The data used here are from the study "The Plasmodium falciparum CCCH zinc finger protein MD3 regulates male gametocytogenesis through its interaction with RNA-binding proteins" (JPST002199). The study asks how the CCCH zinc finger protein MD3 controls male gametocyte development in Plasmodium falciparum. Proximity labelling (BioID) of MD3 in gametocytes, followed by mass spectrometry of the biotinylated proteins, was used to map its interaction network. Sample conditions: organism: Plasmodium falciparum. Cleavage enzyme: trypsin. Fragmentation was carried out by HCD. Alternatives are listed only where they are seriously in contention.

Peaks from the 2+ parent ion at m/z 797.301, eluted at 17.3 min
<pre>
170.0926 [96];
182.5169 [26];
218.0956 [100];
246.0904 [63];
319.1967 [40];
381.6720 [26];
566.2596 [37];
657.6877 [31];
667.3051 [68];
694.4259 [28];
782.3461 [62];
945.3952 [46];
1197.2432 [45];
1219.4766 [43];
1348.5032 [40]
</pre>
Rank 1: NMENC(+57.02)YDTSC(+57.02)ATK (high)
Molecular formula: C61H96N18O26S3; Matched intensity: 58%; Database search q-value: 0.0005; Neutral mass: 1592.587 Da; Order not fixed by the main ion series: N1-M2, N4-C5, Y6-D7, S9-C10, A11-K13
Identified fragments: 218.0956 is a2; 667.3051 is y6; 246.0904 is b2; 945.3952 is y8; 1219.4766 is y10; 319.1967 is y3; 1348.5032 is y11; 566.2596 is y5